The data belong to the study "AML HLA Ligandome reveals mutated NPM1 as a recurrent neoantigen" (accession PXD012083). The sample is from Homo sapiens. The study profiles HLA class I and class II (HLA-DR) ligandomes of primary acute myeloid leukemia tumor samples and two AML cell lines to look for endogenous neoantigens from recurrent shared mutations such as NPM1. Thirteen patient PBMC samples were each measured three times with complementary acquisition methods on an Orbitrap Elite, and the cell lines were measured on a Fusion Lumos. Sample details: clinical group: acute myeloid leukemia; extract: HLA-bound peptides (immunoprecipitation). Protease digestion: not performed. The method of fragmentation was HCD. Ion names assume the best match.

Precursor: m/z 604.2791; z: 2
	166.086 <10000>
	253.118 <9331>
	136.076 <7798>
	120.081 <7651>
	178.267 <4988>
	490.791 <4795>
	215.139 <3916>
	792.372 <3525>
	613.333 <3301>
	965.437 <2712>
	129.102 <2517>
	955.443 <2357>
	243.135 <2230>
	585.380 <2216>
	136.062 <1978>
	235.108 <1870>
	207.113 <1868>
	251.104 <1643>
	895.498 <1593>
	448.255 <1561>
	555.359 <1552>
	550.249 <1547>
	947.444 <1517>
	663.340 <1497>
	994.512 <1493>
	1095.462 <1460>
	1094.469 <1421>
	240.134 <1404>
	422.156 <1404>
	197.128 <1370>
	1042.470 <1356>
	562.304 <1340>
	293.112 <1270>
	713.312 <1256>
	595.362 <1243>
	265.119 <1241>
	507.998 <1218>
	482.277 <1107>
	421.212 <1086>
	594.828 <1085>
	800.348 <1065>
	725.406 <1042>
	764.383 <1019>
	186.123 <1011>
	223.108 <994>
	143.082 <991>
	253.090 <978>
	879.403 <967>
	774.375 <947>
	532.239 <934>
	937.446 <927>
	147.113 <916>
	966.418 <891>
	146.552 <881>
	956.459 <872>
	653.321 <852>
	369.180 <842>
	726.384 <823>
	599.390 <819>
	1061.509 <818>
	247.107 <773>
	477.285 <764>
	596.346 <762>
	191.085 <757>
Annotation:
y1: 166.09
y2: 253.12
y7: 965.44
y8: 1094.47
b2: 243.14
b5: 663.34
b6: 792.37
b7: 955.44
b8: 1042.47
y2-H2O: 235.11
b6-H2O: 774.38
b7-H2O: 937.45
a2: 215.14
a6: 764.38
int YS-CO: 223.11
int YS: 251.10
int EY-CO: 265.12
int EY: 293.11
int KEY: 421.21
int EYE: 422.16
int EKEY: 550.25
F immonium: 120.08
Y immonium: 136.08
ID: IEKEYEYSF
Estimated confidence: 99%
Modified residues: none; Elemental formula: C57H78N10O19; Precursor mass error: -0.7 ppm; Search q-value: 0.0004; Protein match: Multivesicular body subunit 12B (MVB12B, Q9H7P6); Organism: Homo sapiens; Measured neutral mass: 1206.544 Da; Order taken from the database: K3-Y5